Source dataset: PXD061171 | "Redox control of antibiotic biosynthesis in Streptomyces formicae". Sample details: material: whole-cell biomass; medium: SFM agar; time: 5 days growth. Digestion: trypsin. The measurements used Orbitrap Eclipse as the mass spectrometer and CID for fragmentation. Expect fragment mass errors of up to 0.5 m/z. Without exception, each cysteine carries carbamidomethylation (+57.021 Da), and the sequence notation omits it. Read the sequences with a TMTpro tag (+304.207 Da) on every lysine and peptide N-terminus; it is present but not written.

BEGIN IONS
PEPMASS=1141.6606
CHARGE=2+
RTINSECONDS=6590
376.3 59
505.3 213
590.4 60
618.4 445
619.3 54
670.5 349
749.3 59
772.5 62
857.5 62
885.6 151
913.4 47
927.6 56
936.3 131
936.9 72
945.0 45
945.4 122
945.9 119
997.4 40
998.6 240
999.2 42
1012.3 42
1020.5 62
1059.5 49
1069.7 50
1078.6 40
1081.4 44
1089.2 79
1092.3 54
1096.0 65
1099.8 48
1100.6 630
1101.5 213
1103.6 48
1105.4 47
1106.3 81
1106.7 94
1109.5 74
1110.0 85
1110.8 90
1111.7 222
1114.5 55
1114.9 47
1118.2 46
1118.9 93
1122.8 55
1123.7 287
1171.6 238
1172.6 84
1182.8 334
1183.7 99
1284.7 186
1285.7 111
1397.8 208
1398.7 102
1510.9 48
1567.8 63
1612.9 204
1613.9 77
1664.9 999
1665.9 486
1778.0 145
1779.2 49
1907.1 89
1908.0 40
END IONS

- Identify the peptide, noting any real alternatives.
  AELPGLLLAPFADGELVPR
Confidence in the match: 0.99

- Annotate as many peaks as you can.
  670.5 [y6], 1100.6 [y10], 1171.6 [y11], 1284.7 [y12], 1397.8 [y13], 1510.9 [y14], 1567.8 [y15], 1664.9 [y16], 1778.0 [y17], 1907.1 [y18], 376.3 [b1], 505.3 [b2], 618.4 [b3], 772.5 [b5], 885.6 [b6], 998.6 [b7], 1111.7 [b8], 1182.8 [b9], 1612.9 [b13], 590.4 [a3], 857.5 [a6], 619.3 [b3 isotope], 1101.5 [y10 isotope], 1172.6 [y11 isotope], 1183.7 [b9 isotope], 1285.7 [y12 isotope], 1398.7 [y13 isotope], 1613.9 [b13 isotope], 1665.9 [y16 isotope], 1779.2 [y17 isotope], 1908.0 [y18 isotope]